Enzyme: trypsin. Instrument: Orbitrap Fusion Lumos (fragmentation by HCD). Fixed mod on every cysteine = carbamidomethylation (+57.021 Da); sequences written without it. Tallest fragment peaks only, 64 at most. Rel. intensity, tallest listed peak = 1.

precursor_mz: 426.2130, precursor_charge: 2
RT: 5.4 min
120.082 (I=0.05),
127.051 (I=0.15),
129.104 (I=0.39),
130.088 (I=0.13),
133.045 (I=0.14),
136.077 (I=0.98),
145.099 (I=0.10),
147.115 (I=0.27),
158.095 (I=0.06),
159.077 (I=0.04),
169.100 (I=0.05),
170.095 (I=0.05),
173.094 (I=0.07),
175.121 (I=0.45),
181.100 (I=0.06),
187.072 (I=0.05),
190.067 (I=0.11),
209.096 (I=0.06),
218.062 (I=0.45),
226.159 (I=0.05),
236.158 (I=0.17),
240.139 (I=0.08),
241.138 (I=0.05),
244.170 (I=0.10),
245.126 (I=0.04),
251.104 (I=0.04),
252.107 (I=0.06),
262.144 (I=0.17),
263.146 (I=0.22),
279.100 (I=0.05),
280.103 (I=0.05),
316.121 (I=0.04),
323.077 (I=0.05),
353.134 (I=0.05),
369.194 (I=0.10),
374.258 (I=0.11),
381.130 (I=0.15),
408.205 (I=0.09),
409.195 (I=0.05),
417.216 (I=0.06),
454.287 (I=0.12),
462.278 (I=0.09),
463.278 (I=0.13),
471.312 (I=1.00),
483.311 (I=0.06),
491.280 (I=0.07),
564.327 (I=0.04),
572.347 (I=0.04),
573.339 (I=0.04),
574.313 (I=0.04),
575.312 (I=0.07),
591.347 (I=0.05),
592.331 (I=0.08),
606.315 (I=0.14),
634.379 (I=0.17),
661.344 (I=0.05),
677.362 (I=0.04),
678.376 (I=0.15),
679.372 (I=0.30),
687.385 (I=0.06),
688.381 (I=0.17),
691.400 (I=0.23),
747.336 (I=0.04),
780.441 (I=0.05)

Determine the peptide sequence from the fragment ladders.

From precursor m/z 426.2130 and charge 2+, the neutral mass comes to 850.411 Da.

y series, C-terminal residue first, counted from water plus a proton (19.018):
y1 175.121: +156.103 = R
y3 374.258: +199.137 = possibly A + K
y4 471.312: +97.054 = P
y5 634.379: +163.067 = Y
y6 691.400: +57.021 = G
From the final y ion to the full peptide (MH+): 160.02 = C(+57.02)

The b-ion series, read from the N-terminus, with a start of 1.007 (one proton):
b2 218.062: +217.055 = possibly C(+57.02) + G
b3 381.130: +163.068 = Y

Sequence with mass gaps: CGYP<199.137>R.

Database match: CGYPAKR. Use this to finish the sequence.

Gap 199.137 -> AK (199.132)
Its calculated mass is 850.412 Da, and the precursor gives 850.411.

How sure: high, 99%
Peak assignments:
y4 471.312
imm(Y) 136.077
y1 175.121
b2 218.062
y6 691.400
y4^2 236.158
y5 634.379
b3 381.130
a1 133.045
y4-NH3 454.287
y3 374.258
a2 190.067
y1-NH3 158.095
precursor-H2O^2 417.216
int PA 169.100
a3 353.134